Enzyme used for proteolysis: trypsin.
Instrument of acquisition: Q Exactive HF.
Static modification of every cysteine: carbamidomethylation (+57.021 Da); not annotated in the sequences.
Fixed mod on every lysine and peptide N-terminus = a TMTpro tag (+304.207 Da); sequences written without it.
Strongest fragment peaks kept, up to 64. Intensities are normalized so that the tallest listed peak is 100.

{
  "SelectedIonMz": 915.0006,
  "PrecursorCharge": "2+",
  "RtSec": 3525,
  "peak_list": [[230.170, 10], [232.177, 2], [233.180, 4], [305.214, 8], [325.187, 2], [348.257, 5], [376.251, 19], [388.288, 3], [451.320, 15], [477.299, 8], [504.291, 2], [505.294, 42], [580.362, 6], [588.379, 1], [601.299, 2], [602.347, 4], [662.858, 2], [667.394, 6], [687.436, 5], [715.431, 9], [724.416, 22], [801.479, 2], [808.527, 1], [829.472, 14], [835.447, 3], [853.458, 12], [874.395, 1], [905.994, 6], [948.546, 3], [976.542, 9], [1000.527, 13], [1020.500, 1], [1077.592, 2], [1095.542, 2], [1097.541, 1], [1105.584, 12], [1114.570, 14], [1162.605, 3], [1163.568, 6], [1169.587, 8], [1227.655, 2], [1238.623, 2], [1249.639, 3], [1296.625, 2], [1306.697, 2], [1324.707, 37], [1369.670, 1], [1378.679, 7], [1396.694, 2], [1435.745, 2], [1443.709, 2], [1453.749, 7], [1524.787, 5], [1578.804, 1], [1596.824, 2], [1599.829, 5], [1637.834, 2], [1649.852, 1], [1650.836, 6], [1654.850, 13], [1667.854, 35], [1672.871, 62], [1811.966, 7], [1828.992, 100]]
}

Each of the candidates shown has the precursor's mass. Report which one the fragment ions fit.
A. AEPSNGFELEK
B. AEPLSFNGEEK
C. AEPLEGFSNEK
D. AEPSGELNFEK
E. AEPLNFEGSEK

Best fit: E
Count the b and y ions that match: 11 for A, 13 for B, 13 for C, 11 for D and 21 for E.

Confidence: 99%
Explained peaks:
mz,ion
1828.992,precursor
505.294,b2
1324.707,y9
724.416,y4
376.251,b1
451.320,y1
829.472,b5
1114.570,y7
1000.527,y6
1105.584,b7
853.458,y5
715.431,b4
976.542,b6
305.214,whole tag
477.299,a2
1453.749,y10
1378.679,b10
667.394,y3
580.362,y2
905.994,precursor-H2O 2+
348.257,a1
687.436,a4
602.347,b3
1162.605,b8
948.546,a6
1249.639,b9
835.447,y5-H2O
325.187,internal-PLN
1435.745,y10-H2O
801.479,a5
1306.697,y9-H2O
1227.655,y8
601.299,internal-PLNFE
662.858,y9 2+
1077.592,a7
1097.541,y7-NH3